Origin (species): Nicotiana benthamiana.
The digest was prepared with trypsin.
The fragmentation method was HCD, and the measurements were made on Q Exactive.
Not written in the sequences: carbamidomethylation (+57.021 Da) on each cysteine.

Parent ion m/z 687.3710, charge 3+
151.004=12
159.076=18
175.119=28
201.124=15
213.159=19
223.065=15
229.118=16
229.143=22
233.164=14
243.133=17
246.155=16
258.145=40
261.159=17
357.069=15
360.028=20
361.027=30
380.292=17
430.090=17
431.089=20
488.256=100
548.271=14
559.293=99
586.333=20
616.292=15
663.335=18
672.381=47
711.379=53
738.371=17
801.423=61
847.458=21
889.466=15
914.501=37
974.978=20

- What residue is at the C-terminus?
  R (arginine).

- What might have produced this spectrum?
  SAVLEYLAAEVLELAGNAAR (very strong)

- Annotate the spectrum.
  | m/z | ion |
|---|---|
| 159.076 | b2 |
| 175.119 | y1 |
| 201.124 | int. EV-CO |
| 213.159 | int. VL |
| 229.118 | int. EV |
| 243.133 | int. LE |
| 246.155 | y2 |
| 258.145 | b3 |
| 488.256 | y5 |
| 559.293 | y6 |
| 663.335 | b6 |
| 672.381 | y7 |
| 801.423 | y8 |
| 847.458 | b8 |
| 914.501 | y9 |

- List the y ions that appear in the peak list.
  y1, y2, y5, y6, y7, y8 and y9.